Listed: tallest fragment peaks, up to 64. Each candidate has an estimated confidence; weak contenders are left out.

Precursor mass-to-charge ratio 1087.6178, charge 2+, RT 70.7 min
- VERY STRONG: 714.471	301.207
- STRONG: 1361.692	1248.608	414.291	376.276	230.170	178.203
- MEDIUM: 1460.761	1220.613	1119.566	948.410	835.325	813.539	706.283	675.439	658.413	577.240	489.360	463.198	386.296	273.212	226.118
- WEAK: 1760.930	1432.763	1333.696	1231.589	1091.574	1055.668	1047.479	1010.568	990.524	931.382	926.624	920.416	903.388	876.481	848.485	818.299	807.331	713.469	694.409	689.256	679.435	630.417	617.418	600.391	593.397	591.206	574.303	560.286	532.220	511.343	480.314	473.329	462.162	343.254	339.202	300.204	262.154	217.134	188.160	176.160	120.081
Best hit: [+229.1629]-ALPFW[+31.9898]NEEIVPQIK[+229.1629]
Estimated probability: 90%
Modifications: a TMT 6/10/11-plex tag on the N-terminus, dioxidation on W5 and a TMT 6/10/11-plex tag on K14; Formula: C97[13C]8H162N20[15N]2O27; Calculated monoisotopic mass: 2173.2189 Da; Error: +1.0 ppm; Explained intensity: 84%; Backbone bonds with an ion: 13 of 13; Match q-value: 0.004; Observed mass: 2173.221 Da
Fragment ions: 376.276 y1 +K[+229.1629]; 489.360 y2 +I; 617.418 y3 +Q; 714.471 y4 +P; 813.539 y5 +V; 926.624 y6 +I; 1055.668 y7 +E; 1760.930 y12; 301.207 b1 +[+229.1629]-A; 414.291 b2 +L; 511.343 b3 +P; 658.413 b4 +F; 876.481 b5 +W[+31.9898]; 990.524 b6 +N; 1119.566 b7 +E; 1248.608 b8 +E; 1361.692 b9 +I; 1460.761 b10 +V; 600.391 y3-NH3; 1231.589 b8-NH3; 273.212 a1; 386.296 a2; 630.417 a4; 848.485 a5; 1091.574 a7; 1220.613 a8; 1333.696 a9; 1432.763 a10; 226.118 int. PQ; 339.202 int. PQI; 462.162 int. W[+31.9898]NE; 463.198 int. PFW[+31.9898]; 577.240 int. PFW[+31.9898]N; 591.206 int. W[+31.9898]NEE; 706.283 int. PFW[+31.9898]NE; 835.325 int. PFW[+31.9898]NEE; 120.081 imm(F); 230.170 cleaved tag

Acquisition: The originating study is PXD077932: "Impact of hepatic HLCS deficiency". The material is from Mus musculus. Recorded for this sample: run type: fraction series; material: liver; genotype: Hlcs floxed; time: 24 h fasted; tmt mix: eGFP-injected control and iCre-injected Hlcs liver knockout; fraction: 11. Protease used: trypsin. Instrument: Orbitrap Fusion Lumos; fragmentation: HCD.